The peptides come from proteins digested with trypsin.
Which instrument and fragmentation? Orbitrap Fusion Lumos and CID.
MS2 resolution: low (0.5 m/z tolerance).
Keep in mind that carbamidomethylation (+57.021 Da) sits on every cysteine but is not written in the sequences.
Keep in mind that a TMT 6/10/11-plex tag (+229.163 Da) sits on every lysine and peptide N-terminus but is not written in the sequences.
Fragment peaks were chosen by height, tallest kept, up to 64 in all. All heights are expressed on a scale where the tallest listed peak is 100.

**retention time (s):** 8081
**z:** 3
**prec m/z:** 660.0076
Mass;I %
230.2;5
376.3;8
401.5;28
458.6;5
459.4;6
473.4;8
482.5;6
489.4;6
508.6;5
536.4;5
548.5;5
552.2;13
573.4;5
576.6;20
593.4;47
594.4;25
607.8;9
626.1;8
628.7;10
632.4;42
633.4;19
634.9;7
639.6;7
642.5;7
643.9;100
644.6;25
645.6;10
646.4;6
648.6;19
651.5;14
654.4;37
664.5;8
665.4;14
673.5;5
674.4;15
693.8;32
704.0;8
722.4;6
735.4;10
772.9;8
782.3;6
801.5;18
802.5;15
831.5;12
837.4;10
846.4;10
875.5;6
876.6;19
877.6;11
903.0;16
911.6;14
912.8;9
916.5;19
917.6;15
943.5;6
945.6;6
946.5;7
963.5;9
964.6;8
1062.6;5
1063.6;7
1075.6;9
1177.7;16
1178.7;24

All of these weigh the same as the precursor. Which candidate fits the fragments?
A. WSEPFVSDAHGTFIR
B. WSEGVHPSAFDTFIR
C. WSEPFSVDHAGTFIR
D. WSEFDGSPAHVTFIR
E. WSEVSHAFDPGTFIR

Answer: C
The number of matched b and y ions is 14 for A, 7 for B, 17 for C, 5 for D and 7 for E.

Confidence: 99%
Interpreted peaks: 593.4 = y5 | 632.4 = b3 | 654.4 = precursor-H2O^3 | 693.8 = b10^2 | 401.5 = y7^2 | 594.4 = y5+i | 916.5 = y8 | 633.4 = b3+i | 876.6 = b5 | 801.5 = y7 | 1177.7 = b8 | 552.2 = y10^2 | 877.6 = b5+i | 963.5 = b6 | 664.5 = y6 | 945.6 = b6-H2O | 508.6 = y9^2 | 536.4 = y4 | 1062.6 = b7